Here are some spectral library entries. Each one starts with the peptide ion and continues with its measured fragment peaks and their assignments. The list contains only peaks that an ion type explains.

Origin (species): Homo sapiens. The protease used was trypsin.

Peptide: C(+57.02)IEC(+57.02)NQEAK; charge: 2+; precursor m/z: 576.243
246.126 = 0.24 = a2
274.122 = 0.12 = b2
475.249 = 0.07 = y4
487.216 = 0.07 = y8-H2O^2+
589.301 = 0.13 = y5
732.305 = 0.16 = y6-NH3
749.327 = 0.35 = y6
878.370 = 1.00 = y7
Est. probability: 0.99